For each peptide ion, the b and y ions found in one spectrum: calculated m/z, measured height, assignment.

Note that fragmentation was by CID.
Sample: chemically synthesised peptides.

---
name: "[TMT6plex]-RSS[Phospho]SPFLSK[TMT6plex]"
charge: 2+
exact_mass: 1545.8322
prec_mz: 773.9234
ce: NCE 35
mass: [376.2757, 386.2713, 410.7601, 412.6969, 463.3078, 473.3033, 486.2311, 542.7731, 576.3918, 581.2913, 586.2891, 640.3017, 723.4603, 727.3337, 820.5130, 824.3865, 907.5450, 971.4549, 1074.5433, 1084.5389, 1161.5754, 1171.5710]
i: [57, 20, 3, 2, 32, 100, 5, 51, 22, 3, 87, 5, 32, 34, 62, 2, 52, 3, 13, 15, 10, 11]
label: ["y1+", "b1+", "y5++", "b5++", "y2+", "b2+", "b6++", "b7++", "y3+", "y8++", "b8++", "b3+", "y4+", "b4+", "y5+", "b5+", "y6+", "b6+", "y7+", "b7+", "y8+", "b8+"]

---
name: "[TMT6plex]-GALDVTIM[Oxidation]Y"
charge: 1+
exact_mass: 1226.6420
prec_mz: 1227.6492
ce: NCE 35
mass: [358.2288, 471.3128, 586.3398, 685.4082, 786.4559, 899.5400, 1046.5753]
i: [3, 8, 87, 47, 59, 100, 98]
label: ["b2+", "b3+", "b4+", "b5+", "b6+", "b7+", "b8+"]

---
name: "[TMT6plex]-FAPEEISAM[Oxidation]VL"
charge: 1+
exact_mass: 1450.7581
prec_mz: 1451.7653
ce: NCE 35
mass: [448.2757, 449.2428, 545.3285, 674.3711, 803.4137, 916.4977, 1003.5298, 1004.4969, 1074.5669, 1075.5339, 1221.6023, 1320.6707]
i: [16, 7, 1, 19, 49, 45, 25, 68, 36, 100, 26, 29]
label: ["b2+", "y4+", "b3+", "b4+", "b5+", "b6+", "b7+", "y9+", "b8+", "y10+", "b9+", "b10+"]

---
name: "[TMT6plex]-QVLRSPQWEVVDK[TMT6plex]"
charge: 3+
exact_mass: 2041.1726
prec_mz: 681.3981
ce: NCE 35
mass: [358.2288, 363.7448, 376.2757, 407.2608, 457.2972, 491.3027, 519.8165, 570.3813, 590.3711, 612.8561, 615.3400, 658.8560, 689.4395, 726.4824, 776.4459, 793.4486, 818.4821, 833.9594, 842.9828, 1004.5614]
i: [10, 5, 62, 5, 10, 24, 14, 10, 33, 29, 5, 19, 19, 24, 24, 14, 10, 100, 14, 10]
label: ["b1+", "b4++", "y1+", "b5++", "b2+", "y2+", "b7++", "b3+", "y3+", "b8++", "y8++", "y9++", "y4+", "b4+", "b11++", "y11++", "y5+", "b12++", "y12++", "y6+"]

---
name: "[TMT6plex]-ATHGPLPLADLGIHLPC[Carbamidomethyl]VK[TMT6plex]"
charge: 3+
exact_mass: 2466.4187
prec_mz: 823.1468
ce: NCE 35
mass: [301.2073, 366.7174, 376.2757, 402.2550, 403.7397, 423.2595, 475.3441, 491.7889, 508.8082, 539.3139, 544.3267, 548.3309, 576.8417, 596.3354, 601.8402, 633.3837, 635.3748, 658.3822, 686.8929, 690.8972, 693.3881, 726.4157, 732.4276, 743.4350, 782.9578, 806.4722, 811.9644, 831.4841, 845.5116, 868.5065, 903.5250, 917.0328, 936.5526, 965.0633, 982.5706, 997.0482, 1016.6090, 1033.5928, 1046.5824, 1084.1166, 1087.6461, 1152.6760, 1202.6731, 1265.7601, 1315.7572, 1372.7786, 1485.8627, 1736.0056]
i: [2, 3, 13, 2, 2, 1, 4, 6, 4, 4, 3, 3, 4, 3, 10, 17, 4, 10, 25, 5, 2, 2, 100, 13, 2, 8, 21, 2, 18, 38, 2, 1, 6, 6, 11, 2, 2, 6, 10, 6, 2, 3, 12, 1, 3, 2, 9, 1]
label: ["b1+", "y4++", "y1+", "b2+", "b6++", "y5++", "y2+", "y6++", "b8++", "b3+", "b9++", "y7++", "y8++", "b4+", "b10++", "y9++", "y3+", "b11++", "b12++", "y10++", "b5+", "y11++", "y4+", "b13++", "y12++", "b6+", "b14++", "y13++", "y5+", "b15++", "b7+", "b16++", "y15++", "y16++", "y6+", "b17++", "b8+", "y17++", "b18++", "y18++", "b9+", "y8+", "b10+", "y9+", "b11+", "b12+", "b13+", "b15+"]

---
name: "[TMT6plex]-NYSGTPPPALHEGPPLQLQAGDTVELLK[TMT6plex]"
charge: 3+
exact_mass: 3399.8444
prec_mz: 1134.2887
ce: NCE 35
mass: [344.2131, 366.2469, 376.2757, 415.7811, 489.3598, 507.2765, 523.8184, 594.3085, 602.4438, 651.3300, 651.8770, 682.8616, 708.4190, 731.4865, 747.3829, 752.3776, 772.4483, 775.8937, 824.4200, 828.9903, 830.5549, 849.4304, 872.9464, 877.5167, 926.0431, 929.4885, 931.6025, 946.4832, 954.5538, 993.5178, 1019.0751, 1043.5359, 1046.6295, 1050.0598, 1087.6046, 1103.6510, 1114.5730, 1144.1466, 1149.6077, 1174.6881, 1178.1184, 1179.6652, 1227.6571, 1228.1915, 1235.6318, 1276.7179, 1286.1556, 1302.7467, 1325.2443, 1335.6899, 1364.7161, 1375.7682, 1400.2112, 1404.2788, 1415.8307, 1447.7949, 1456.7532, 1493.7587, 1513.2953, 1529.3265, 1543.8893, 1550.7800, 1647.8329, 1656.9734, 1754.0261, 1851.0789, 1857.9696, 1908.1003]
i: [4, 5, 27, 3, 13, 9, 1, 8, 18, 18, 6, 17, 14, 27, 24, 94, 13, 53, 21, 9, 12, 10, 12, 9, 77, 26, 31, 9, 40, 51, 12, 12, 19, 37, 21, 85, 49, 5, 9, 33, 21, 8, 50, 18, 46, 18, 14, 24, 100, 14, 31, 14, 27, 10, 42, 17, 21, 32, 29, 21, 10, 28, 4, 6, 13, 14, 4, 27]
label: ["b1+", "y4++", "y1+", "y5++", "y2+", "b2+", "y7++", "b3+", "y3+", "b4+", "y10++", "b11++", "y11++", "y4+", "b12++", "b5+", "y12++", "b13++", "b14++", "y13++", "y5+", "b6+", "b15++", "y14++", "y15++", "b16++", "y6+", "b7+", "y16++", "b17++", "y17++", "b8+", "y7+", "b18++", "y18++", "y8+", "b9+", "y19++", "b20++", "y9+", "b21++", "y20++", "b10+", "y21++", "b22++", "y22++", "b23++", "y10+", "y23++", "b24++", "b11+", "y24++", "b25++", "y25++", "y11+", "y26++", "b26++", "b12+", "b27++", "y27++", "y12+", "b13+", "b14+", "y13+", "y14+", "y15+", "b16+", "y16+"]

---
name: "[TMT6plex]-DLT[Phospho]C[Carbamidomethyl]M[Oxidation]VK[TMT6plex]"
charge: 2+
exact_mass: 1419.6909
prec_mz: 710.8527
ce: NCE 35
mass: [345.1971, 376.2757, 458.2812, 475.3441, 482.2157, 622.3796, 639.2952, 782.4102, 799.3259, 946.3613, 963.4242, 1045.4297, 1076.5083]
i: [26, 34, 12, 18, 26, 10, 52, 100, 2, 12, 4, 20, 7]
label: ["b1+", "y1+", "b2+", "y2+", "y5++", "y3+", "b3+", "y4+", "b4+", "b5+", "y5+", "b6+", "y6+"]

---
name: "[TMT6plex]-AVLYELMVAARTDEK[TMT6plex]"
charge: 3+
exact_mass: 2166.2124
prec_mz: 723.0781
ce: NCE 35
mass: [301.2073, 376.2757, 400.2757, 439.2507, 474.7692, 505.3183, 510.2878, 513.3598, 559.8220, 620.3453, 625.3422, 676.4232, 681.8843, 746.4056, 774.4445, 805.4657, 827.9372, 831.9579, 877.4941, 884.4792, 896.4792, 918.5498, 934.0135, 948.5312, 1019.5683, 1049.5902, 1118.6367, 1148.6587, 1219.6958, 1249.6772, 1290.7329, 1362.7612]
i: [11, 23, 10, 1, 4, 45, 2, 12, 6, 8, 8, 11, 24, 10, 4, 28, 18, 100, 3, 37, 20, 20, 14, 3, 16, 10, 2, 4, 2, 1, 3, 3]
label: ["b1+", "y1+", "b2+", "y5++", "y6++", "y2+", "y7++", "b3+", "y8++", "y3+", "y9++", "b4+", "y10++", "y11++", "b12++", "b5+", "y12++", "b13++", "y5+", "y13++", "b14++", "b6+", "y14++", "y6+", "y7+", "b7+", "y8+", "b8+", "b9+", "y9+", "b10+", "y10+"]

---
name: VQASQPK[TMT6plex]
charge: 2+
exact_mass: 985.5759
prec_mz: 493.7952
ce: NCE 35
mass: [228.1343, 299.1714, 376.2757, 380.2318, 386.2034, 444.2610, 473.3285, 514.2620, 601.3871, 611.3148, 688.4191, 759.4562]
i: [18, 13, 4, 4, 31, 6, 100, 35, 9, 2, 13, 26]
label: ["b2+", "b3+", "y1+", "y5++", "b4+", "y6++", "y2+", "b5+", "y3+", "b6+", "y4+", "y5+"]

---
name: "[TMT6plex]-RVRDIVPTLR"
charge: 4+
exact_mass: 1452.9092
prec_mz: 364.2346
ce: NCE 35
mass: [175.1190, 214.4851, 243.6554, 252.8275, 288.2030, 290.5221, 321.2241, 323.8662, 349.7316, 355.8959, 378.7375, 389.2507, 427.2731, 435.2796, 484.8138, 485.3397, 486.3035, 583.8640, 585.3719, 698.4559]
i: [4, 3, 16, 100, 5, 37, 2, 52, 3, 8, 7, 11, 5, 10, 13, 7, 40, 3, 1, 7]
label: ["y1+", "b3+++", "y4++", "b4+++", "y2+", "b5+++", "b3++", "y8+++", "y6++", "b7+++", "b4++", "y3+", "b9+++", "b5++", "b6++", "b2+", "y4+", "b8++", "y5+", "y6+"]

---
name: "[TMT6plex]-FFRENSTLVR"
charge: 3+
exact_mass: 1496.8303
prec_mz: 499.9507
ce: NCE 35
mass: [175.1190, 274.1874, 340.7077, 377.2386, 387.2714, 405.2290, 462.2505, 488.3191, 505.7665, 524.3070, 556.2903, 561.3067, 575.3511, 612.8323, 662.3666, 689.3940, 818.4366, 1111.5734, 1224.6575]
i: [21, 6, 10, 9, 12, 8, 5, 18, 4, 12, 27, 5, 13, 51, 100, 9, 7, 1, 3]
label: ["y1+", "y2+", "b3++", "b1+", "y3+", "b4++", "b5++", "y4+", "b6++", "b2+", "b7++", "y9++", "y5+", "b8++", "b9++", "y6+", "y7+", "b7+", "b8+"]

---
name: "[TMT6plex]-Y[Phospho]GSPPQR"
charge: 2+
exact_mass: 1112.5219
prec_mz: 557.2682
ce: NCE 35
mass: [175.1190, 249.1452, 292.6612, 303.1775, 321.1719, 400.2303, 473.1999, 497.2831, 530.2213, 584.3151, 617.2534, 641.3365, 714.3062, 811.3589, 939.4175]
i: [38, 2, 2, 5, 1, 23, 20, 100, 34, 6, 47, 23, 28, 3, 54]
label: ["y1+", "y4++", "y5++", "y2+", "y6++", "y3+", "b1+", "y4+", "b2+", "y5+", "b3+", "y6+", "b4+", "b5+", "b6+"]

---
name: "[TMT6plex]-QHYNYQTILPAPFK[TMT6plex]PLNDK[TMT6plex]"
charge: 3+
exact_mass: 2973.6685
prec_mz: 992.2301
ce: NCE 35
mass: [329.6791, 358.2288, 359.7185, 376.2757, 386.7006, 468.2323, 491.3027, 495.2877, 532.2616, 582.7854, 586.8738, 605.3456, 639.3275, 658.3510, 660.4080, 695.8694, 708.9344, 718.4297, 744.4529, 772.3940, 779.9144, 792.9793, 815.4824, 828.4408, 849.5214, 901.9750, 906.0634, 935.4573, 956.5872, 1020.6165, 1063.5159, 1080.6040, 1102.1482, 1129.1304, 1159.1697, 1164.5636, 1172.7404, 1185.6724, 1240.7013, 1242.6938, 1277.6476, 1300.2073, 1309.2307, 1319.8087, 1390.7317, 1416.8615, 1487.7844, 1558.8215, 1584.9514, 1655.8743, 1698.0354, 1802.9427, 1811.1195]
i: [2, 7, 3, 33, 8, 12, 3, 14, 16, 9, 7, 6, 5, 13, 3, 10, 75, 4, 11, 19, 3, 100, 57, 4, 35, 8, 8, 20, 13, 4, 12, 42, 3, 3, 9, 8, 9, 4, 8, 4, 24, 38, 18, 4, 38, 29, 6, 12, 39, 1, 6, 2, 4]
label: ["b3++", "b1+", "y4++", "y1+", "b4++", "b5++", "y2+", "b2+", "b6++", "b7++", "y6++", "y3+", "b8++", "b3+", "y7++", "b9++", "y8++", "y4+", "y9++", "b4+", "b11++", "y10++", "y5+", "b12++", "y11++", "b13++", "y12++", "b5+", "y13++", "y14++", "b6+", "b14++", "y15++", "b15++", "y16++", "b7+", "y6+", "b16++", "y17++", "b17++", "b8+", "b18++", "y18++", "y7+", "b9+", "y8+", "b10+", "b11+", "y10+", "b12+", "y11+", "b13+", "y12+"]

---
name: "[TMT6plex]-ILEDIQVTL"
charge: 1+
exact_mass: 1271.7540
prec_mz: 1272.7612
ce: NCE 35
mass: [456.3383, 585.3809, 700.4079, 813.4919, 941.5505, 1040.6189, 1141.6666]
i: [4, 11, 66, 36, 86, 100, 41]
label: ["b2+", "b3+", "b4+", "b5+", "b6+", "b7+", "b8+"]